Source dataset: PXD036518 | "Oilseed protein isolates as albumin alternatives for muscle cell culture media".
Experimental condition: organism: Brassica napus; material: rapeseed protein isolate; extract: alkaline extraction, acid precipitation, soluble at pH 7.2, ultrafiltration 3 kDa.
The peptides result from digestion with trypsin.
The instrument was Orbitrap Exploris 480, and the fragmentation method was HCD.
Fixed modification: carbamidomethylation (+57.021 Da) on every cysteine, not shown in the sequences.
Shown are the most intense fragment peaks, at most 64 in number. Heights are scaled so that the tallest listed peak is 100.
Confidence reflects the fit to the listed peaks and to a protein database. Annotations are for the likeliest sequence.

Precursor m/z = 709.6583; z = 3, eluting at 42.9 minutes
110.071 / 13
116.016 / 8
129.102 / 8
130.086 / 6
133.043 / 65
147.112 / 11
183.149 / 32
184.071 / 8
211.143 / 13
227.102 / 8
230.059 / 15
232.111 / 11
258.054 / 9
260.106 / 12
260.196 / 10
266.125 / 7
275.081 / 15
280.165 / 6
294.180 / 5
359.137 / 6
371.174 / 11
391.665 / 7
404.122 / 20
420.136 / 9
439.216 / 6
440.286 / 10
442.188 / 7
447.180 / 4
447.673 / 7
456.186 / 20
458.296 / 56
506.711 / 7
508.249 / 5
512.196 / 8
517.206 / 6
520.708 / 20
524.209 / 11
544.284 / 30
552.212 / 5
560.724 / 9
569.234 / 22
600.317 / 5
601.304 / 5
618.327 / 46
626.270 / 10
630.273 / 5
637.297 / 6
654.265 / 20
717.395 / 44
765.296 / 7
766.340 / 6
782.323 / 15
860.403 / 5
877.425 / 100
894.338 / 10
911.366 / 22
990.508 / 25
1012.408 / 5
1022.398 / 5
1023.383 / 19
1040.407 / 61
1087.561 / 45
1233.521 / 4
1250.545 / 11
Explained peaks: y1 +K (147.11), y2 +L (260.20), y4 +PT (458.30), y5 +C (618.33), y6 +V (717.40), y7 +C (877.43), y7²⁺ (439.22), y8 +L (990.51), y9 +P (1087.56), y9²⁺ (544.28), b2 +CN (275.08), b3 +E (404.12), b4 +L (517.21), b5 +H (654.27), b6 +Q (782.32), b6²⁺ (391.67), b7 +E (911.37), b7²⁺ (456.19), b8 +E (1040.41), b8²⁺ (520.71), b9²⁺ +P (569.23), b10 +L (1250.55), y1-H2O (129.10), y1-NH3 (130.09), y4-H2O (440.29), y5-H2O (600.32), y5-NH3 (601.30), y7-NH3 (860.40), b2-NH3 (258.05), b6-NH3 (765.30), b7-NH3 (894.34), b7-H2O²⁺ (447.18), b7-NH3²⁺ (447.67), b8-H2O (1022.40), b8-NH3 (1023.38), b8-NH3²⁺ (512.20), b9-NH3²⁺ (560.72), b10-NH3 (1233.52), a1 (133.04), a5 (626.27), a8 (1012.41), internal PL-CO (183.15), internal PL (211.14), internal EP (227.10), internal CV-CO (232.11), internal CV (260.11), internal HQ (266.13), internal CPT (359.14), internal PLC (371.17), internal CVC (420.14), internal ELHQ (508.25), internal HQEE (524.21), internal PLCVC (630.27), immonium H (110.07)
Candidate sequences:
* CNELHQEEPLCVCPTLK: very strong
Formula: C88H143N25O30S3; Monoisotopic mass: 2125.9595 Da; Precursor error: -3.0 ppm; Bond coverage: 14 of 16; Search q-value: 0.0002